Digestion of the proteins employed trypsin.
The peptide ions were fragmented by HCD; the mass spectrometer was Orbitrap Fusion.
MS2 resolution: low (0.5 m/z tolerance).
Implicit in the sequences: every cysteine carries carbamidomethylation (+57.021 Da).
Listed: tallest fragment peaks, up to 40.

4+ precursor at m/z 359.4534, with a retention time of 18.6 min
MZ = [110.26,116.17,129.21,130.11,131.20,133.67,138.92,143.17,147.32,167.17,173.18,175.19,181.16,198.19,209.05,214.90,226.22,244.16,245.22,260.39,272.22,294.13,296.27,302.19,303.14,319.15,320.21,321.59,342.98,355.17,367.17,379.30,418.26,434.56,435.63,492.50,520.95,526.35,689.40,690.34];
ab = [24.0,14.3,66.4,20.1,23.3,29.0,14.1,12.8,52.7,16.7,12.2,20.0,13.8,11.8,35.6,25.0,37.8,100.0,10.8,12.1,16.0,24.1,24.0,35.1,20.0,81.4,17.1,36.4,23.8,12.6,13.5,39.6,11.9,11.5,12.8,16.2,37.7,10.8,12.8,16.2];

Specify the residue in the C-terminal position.
Arginine, written R.

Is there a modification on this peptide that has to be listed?
The answer is no.

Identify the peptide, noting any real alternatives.
RHTGLIDVDRPR (prob. 99%)

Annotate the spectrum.
ion	m/z
a1	129.21
y6²⁺	379.30
y9²⁺	520.95
y3²⁺	214.90
b2	294.13
H immonium	110.26
y1	175.19
y8²⁺	492.50
y2	272.22
a3	367.17
y7²⁺	435.63
prec-H2O⁴⁺	355.17
b3²⁺	198.19
y4-NH3	526.35

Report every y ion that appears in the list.
y1, y2, y3, y6, y7, y8 and y9.

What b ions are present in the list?
b2 and b3.

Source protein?
2'-deoxycytidine 5'-triphosphate deaminase (KEC54_01770, A0AAX3WFS5), residues 219 to 230; it is shared, with other genes numbering 1.